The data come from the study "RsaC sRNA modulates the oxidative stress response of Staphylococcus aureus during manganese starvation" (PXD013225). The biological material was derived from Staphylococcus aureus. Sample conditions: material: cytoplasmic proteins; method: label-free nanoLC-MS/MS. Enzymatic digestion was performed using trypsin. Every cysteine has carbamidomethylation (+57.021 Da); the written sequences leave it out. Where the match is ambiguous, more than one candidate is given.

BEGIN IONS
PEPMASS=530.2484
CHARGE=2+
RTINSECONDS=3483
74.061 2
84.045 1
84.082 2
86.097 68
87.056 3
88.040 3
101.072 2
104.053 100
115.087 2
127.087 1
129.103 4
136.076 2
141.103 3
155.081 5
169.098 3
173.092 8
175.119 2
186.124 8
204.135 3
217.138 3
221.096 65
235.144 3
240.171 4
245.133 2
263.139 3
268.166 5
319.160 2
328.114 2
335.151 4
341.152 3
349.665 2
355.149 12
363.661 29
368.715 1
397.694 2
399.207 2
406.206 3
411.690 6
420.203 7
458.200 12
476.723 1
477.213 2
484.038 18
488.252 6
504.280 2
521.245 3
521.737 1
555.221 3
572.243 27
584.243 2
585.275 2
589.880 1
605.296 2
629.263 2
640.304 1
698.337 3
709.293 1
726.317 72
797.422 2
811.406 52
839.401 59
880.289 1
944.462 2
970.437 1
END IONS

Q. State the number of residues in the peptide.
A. It contains 10 residues.

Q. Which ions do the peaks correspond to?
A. imm. E-H2O = 84.045, imm. L/I = 86.097, imm. N = 87.056, imm. D = 88.040, imm. M = 104.053, internal-PG-CO = 127.087, internal-PG = 155.081, internal-IM-CO = 217.138, y2 = 221.096, internal-IM = 245.133, internal-PGI = 268.166, b6++ = 335.151, b7-NH3++ = 355.149, b7++ = 363.661, internal-PGIM = 399.207, b8-NH3++ = 411.690, b8++ = 420.203, b4 = 458.200, b9-H2O++ = 476.723, b9-NH3++ = 477.213, y5 = 488.252, prec-H2O++ = 521.245, prec-NH3++ = 521.737, b5-NH3 = 555.221, b5 = 572.243, y6-NH3 = 585.275, b7-NH3 = 709.293, b7 = 726.317, a8 = 811.406, b8 = 839.401, b9 = 970.437

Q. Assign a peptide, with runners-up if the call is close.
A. GREDNPGIMA - 99%

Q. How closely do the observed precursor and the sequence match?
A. The theoretical value, m/z 530.2480, yields a relative error of +0.7 ppm.

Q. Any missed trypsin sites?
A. After R2; 1 in total.

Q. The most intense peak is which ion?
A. The peak at m/z 104.053 comes from imm. M, that is, the immonium ion of methionine.

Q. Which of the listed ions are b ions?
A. b4, b5, b6, b7, b8 and b9.